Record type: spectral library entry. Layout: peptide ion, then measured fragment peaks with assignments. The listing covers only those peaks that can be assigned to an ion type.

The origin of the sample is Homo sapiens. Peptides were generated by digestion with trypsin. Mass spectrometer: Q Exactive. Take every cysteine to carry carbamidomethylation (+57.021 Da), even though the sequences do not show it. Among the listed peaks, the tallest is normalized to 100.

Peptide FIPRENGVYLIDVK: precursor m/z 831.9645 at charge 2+
120.081	76	F immonium
129.102	65	y1-H2O
130.086	26	y1-NH3
136.076	52	Y immonium
147.113	56	y1
183.149	6	internal-IP-CO
201.123	12	internal-ID-CO
211.144	9	internal-IP
228.170	7	y2-H2O
229.118	5	internal-ID
233.165	31	a2
246.181	68	y2
261.159	10	b2
277.155	10	internal-YL
342.203	8	internal-LID
361.208	22	y3
474.291	9	y4
505.268	8	internal-YLID
913.491	26	b8
1076.555	51	b9
1189.640	46	b10
1274.726	7	a11
1302.717	10	b11
1402.766	17	y12
1417.749	100	b12
1516.823	16	b13
P(correct): 99%